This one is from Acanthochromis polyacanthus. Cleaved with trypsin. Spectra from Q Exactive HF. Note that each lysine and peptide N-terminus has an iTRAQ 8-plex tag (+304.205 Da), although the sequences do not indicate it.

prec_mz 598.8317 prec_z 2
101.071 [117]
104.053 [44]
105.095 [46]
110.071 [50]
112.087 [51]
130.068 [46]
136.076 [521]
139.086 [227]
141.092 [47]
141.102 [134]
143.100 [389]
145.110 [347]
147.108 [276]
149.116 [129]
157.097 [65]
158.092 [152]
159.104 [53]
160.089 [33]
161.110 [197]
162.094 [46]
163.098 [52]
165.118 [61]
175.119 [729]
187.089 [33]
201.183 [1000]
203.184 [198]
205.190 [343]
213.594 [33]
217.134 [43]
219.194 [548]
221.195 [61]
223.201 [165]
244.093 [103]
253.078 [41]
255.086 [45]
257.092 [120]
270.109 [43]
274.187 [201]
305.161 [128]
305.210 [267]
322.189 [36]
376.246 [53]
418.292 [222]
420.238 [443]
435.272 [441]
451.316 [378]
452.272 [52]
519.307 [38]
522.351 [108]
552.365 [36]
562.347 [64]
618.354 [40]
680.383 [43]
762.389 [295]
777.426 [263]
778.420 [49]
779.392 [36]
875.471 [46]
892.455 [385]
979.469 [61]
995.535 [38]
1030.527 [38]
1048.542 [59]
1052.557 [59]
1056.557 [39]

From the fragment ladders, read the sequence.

The precursor has m/z 598.8317 and charge 2+, which gives a neutral mass of 1195.649 Da.

y-ion series, C-terminus onward, starting at 19.018 (water plus a proton):
y1 175.119: +156.101 = R
y2 322.189: +147.070 = F
y3 435.272: +113.083 = L/I
y? 777.426: +342.154 = an unread stretch
From the end of the y ladder to the whole peptide (MH+): 419.23 = D with the terminal +304.21

b ions, from the N-terminus, starting at a proton (1.007):
b1 420.238: +419.231 = D with the terminal +304.21
b2 519.307: +99.069 = V
b4 762.389: +243.082 = a gap that could be D + Q, or E + N, or G + W
b5 875.471: +113.082 = L/I
From: last b ion; to: whole peptide (MH+ - H2O); difference: 303.17 = a gap that could be F + R

From these steps alone: DV[243.082 Da]LFR. L = Leu or Ile.

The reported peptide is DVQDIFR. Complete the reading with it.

Gap 243.082 -> QD (243.086)
Peptide mass: 1195.650 Da (calculated).

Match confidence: high
Assignments: 175.119 [y1], 322.189 [y2], 435.272 [y3], 777.426 [y6], 420.238 [b1], 519.307 [b2], 762.389 [b4], 875.471 [b5], 158.092 [y1-NH3], 305.161 [y2-NH3], 101.071 [imm Q], 112.087 [imm R-NH3]